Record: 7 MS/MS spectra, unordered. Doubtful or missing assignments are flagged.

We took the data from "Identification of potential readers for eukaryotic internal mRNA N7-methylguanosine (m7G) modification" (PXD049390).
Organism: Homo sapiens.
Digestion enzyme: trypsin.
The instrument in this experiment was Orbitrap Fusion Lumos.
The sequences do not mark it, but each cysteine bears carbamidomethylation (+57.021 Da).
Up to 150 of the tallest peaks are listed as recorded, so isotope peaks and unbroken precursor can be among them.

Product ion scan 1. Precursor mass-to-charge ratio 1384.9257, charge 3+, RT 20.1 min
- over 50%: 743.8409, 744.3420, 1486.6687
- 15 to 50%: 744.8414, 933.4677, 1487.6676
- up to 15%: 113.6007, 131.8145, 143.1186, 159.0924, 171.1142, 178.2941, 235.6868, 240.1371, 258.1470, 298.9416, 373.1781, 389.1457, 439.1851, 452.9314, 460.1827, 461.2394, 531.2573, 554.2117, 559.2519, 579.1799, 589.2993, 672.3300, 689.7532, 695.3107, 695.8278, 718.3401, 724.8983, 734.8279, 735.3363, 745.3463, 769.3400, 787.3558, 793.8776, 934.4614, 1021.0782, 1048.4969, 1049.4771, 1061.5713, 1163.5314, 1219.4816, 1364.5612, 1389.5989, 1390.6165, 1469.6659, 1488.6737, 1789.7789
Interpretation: AVSDWIDEQEKGSSEQAESDNM(+15.99)DVPPEDDSKEGAGEQK (confidence 0.90)
Chemical formula: C168H258N46O75S; Theoretical neutral mass: 4151.7509 Da; Error: +1.0 ppm; Taxon: Homo sapiens; Neutral mass: 4151.755 Da
Peak assignments: a2+ (143.1186), imm. W (159.0924), b2+ (171.1142), b3-H2O+ (240.1371), b3+ (258.1470), b4+ (373.1781), int SDW (389.1457), int PPED (439.1851), y4+ (461.2394), a5+ (531.2573), int PPEDD (554.2117), b5+ (559.2519), y6+ (589.2993), b6+ (672.3300), y13++ (695.3107), y7+ (718.3401), y14-H2O++ (734.8279), y14-H2O++ iso1 (735.3363), y14++ (743.8409), y14++ iso1 (744.3420), y14++ iso2 (744.8414), y14++ iso3 (745.3463), b7-H2O+ (769.3400), b7+ (787.3558), y9+ (933.4677), y10+ (1048.4969), y11+ (1163.5314), y13+ (1389.5989), y14-NH3+ (1469.6659), y14+ (1486.6687), y14+ iso1 (1487.6676), y14+ iso2 (1488.6737), b16+ (1789.7789)

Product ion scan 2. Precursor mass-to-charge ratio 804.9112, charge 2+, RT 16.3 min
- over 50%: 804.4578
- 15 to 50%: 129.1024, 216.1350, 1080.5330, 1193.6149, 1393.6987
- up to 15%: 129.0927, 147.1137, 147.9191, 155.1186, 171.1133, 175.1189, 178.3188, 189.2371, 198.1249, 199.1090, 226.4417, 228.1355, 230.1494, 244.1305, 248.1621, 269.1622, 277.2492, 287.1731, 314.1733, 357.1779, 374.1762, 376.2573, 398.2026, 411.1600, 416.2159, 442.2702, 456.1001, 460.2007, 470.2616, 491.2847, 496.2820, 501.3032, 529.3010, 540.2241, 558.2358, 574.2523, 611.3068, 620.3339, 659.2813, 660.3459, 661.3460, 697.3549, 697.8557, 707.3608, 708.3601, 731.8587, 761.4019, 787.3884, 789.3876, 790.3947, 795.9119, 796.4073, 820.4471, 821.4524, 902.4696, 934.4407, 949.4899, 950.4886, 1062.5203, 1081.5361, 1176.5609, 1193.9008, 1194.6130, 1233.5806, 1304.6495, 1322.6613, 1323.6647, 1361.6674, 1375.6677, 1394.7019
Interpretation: SKAELMEISEDKTK (confidence 0.99)
Chemical formula: C67H117N17O26S; Theoretical neutral mass: 1607.8076 Da; Error: +0.1 ppm; Taxon: Homo sapiens; Neutral mass: 1607.808 Da
Peak assignments: y1-H2O+ (129.1024), y1+ (147.1137), b2-H2O+ (198.1249), b2-NH3+ (199.1090), b2+ (216.1350), y2-H2O+ (230.1494), int DK (244.1305), y2+ (248.1621), b3-H2O+ (269.1622), b3+ (287.1731), int AEL (314.1733), int ELM (374.1762), y3+ (376.2573), b4-H2O+ (398.2026), b4+ (416.2159), int KAEL (442.2702), y4+ (491.2847), a5+ (501.3032), b5+ (529.3010), y5+ (620.3339), b6+ (660.3459), b6+ iso1 (661.3460), y12++ (697.3549), y12++ iso1 (697.8557), y6+ (707.3608), y6+ iso1 (708.3601), b13++ (731.8587), y13++ (761.4019), b7+ (789.3876), b7+ iso1 (790.3947), p-H2O++ (795.9119), p-H2O++ iso1 (796.4073), y7+ (820.4471), y7+ iso1 (821.4524), b8+ (902.4696), y8+ (949.4899), y8+ iso1 (950.4886), y9-H2O+ (1062.5203), y9+ (1080.5330), y9+ iso1 (1081.5361), y10+ (1193.6149), y10+ iso1 (1194.6130), b11+ (1233.5806), y11-H2O+ (1304.6495), y11+ (1322.6613), y11+ iso1 (1323.6647), b12+ (1361.6674), y12+ (1393.6987), y12+ iso1 (1394.7019)

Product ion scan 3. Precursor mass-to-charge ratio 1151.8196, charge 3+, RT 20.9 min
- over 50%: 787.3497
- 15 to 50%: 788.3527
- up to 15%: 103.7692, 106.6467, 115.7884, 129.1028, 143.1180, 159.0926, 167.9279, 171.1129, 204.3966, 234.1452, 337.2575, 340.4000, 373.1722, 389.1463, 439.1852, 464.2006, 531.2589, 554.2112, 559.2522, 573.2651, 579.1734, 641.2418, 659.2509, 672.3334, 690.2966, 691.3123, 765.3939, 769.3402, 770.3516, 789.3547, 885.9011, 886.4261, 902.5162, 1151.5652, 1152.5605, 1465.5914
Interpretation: AVSDWIDEQEKGSSEQAESDNM(+15.99)DVPPEDDSK (confidence 0.90)
Chemical formula: C140H213N37O63S; Theoretical neutral mass: 3452.4322 Da; Error: +1.4 ppm; Taxon: Homo sapiens; Neutral mass: 3452.437 Da
Peak assignments: y1-H2O+ (129.1028), a2+ (143.1180), imm. W (159.0926), b2+ (171.1129), y2+ (234.1452), b4+ (373.1722), int SDW (389.1463), int PPED (439.1852), y4+ (464.2006), a5+ (531.2589), int PPEDD (554.2112), b5+ (559.2522), int PPEDDS (641.2418), b6+ (672.3334), y6+ (690.2966), y8+ (886.4261)

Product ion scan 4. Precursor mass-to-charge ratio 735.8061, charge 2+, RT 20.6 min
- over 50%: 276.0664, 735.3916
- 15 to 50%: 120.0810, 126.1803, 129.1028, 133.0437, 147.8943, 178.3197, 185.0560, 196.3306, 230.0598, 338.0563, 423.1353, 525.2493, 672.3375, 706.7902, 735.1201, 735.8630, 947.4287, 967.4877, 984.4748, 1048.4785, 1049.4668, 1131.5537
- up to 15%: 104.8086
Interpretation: CDFTQM(+15.99)SQYFK (confidence 0.90)
Chemical formula: C64H91N15O21S2; Theoretical neutral mass: 1469.5955 Da; Error: +1.4 ppm; Taxon: Homo sapiens; Neutral mass: 1469.598 Da
Peak assignments: imm. F (120.0810), y1-H2O+ (129.1028), a1+ (133.0437), b2+ (276.0664), b3+ (423.1353), y5+ (672.3375), y7+ (947.4287), y8+ (1048.4785), y9-CH4SO+ (1131.5537)

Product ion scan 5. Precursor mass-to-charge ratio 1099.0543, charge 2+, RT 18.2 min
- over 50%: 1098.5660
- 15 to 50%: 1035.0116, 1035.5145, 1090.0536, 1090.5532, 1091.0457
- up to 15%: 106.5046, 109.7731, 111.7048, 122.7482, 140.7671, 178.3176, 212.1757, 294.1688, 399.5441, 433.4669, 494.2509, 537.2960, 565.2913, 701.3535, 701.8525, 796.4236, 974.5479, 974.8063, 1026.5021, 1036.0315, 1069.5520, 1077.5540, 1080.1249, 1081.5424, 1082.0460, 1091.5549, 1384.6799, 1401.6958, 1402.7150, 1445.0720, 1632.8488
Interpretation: HRAEAPPLEREDSGTFSLGK (confidence 0.60); or anything else (confidence 0.40)
Neutral mass: 2196.094 Da
Peak assignments: b2+ (294.1688), b4+ (494.2509), a5+ (537.2960), b5+ (565.2913), b12++ (701.3535), b12++ iso1 (701.8525), y8+ (796.4236), p-H2O++ (1090.0536), p-NH3++ (1090.5532), p-NH3++ iso1 (1091.0457), p-NH3++ iso2 (1091.5549), b12-NH3+ (1384.6799), b12+ (1401.6958), y15+ (1632.8488)

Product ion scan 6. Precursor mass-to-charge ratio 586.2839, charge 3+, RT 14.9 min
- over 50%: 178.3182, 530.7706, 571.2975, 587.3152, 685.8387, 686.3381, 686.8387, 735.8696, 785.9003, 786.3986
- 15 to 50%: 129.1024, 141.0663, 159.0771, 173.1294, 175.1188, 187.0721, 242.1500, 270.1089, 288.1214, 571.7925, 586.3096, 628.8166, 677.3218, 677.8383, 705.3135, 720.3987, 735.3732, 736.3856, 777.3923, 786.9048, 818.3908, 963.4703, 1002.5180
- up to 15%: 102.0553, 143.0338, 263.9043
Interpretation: GETVNDCHAEIISRR (confidence 0.90)
Chemical formula: C70H117N25O26S; Theoretical neutral mass: 1755.8322 Da; Error: -1.3 ppm; Taxon: Homo sapiens; Neutral mass: 1755.830 Da
Peak assignments: imm. E (102.0553), a2+ (159.0771), y1+ (175.1188), b2+ (187.0721), b3-H2O+ (270.1089), b3+ (288.1214), y9++ (571.2975), y10++ (628.8166), y11-NH3++ (677.3218), y11++ (685.8387), y11++ iso1 (686.3381), y11++ iso2 (686.8387), b13-NH3++ (705.3135), y12++ (735.3732), y12++ iso1 (735.8696), y13-NH3++ (777.3923), y13++ (785.9003), y13++ iso1 (786.3986), y13++ iso2 (786.9048)

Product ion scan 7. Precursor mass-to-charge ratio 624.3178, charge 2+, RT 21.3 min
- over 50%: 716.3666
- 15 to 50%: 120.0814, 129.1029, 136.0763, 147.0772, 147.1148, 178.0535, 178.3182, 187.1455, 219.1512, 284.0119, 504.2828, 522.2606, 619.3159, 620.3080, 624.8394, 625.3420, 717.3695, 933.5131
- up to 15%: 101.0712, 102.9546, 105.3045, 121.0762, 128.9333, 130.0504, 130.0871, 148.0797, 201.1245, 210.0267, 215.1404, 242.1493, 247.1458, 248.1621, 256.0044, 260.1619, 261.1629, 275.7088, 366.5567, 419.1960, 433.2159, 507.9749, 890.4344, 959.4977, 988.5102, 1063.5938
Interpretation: VFDGIPPPYDK (confidence 0.95)
Chemical formula: C60H86N12O17; Theoretical neutral mass: 1246.6234 Da; Error: -1.9 ppm; Neutral mass: 1246.621 Da
Peak assignments: imm. F (120.0814), y1-H2O+ (129.1029), y1-NH3+ (130.0871), imm. Y (136.0763), y1+ (147.1148), a2+ (219.1512), b2+ (247.1458), b4+ (419.1960), y4+ (522.2606), y5+ (619.3159), y6+ (716.3666), y6+ iso1 (717.3695)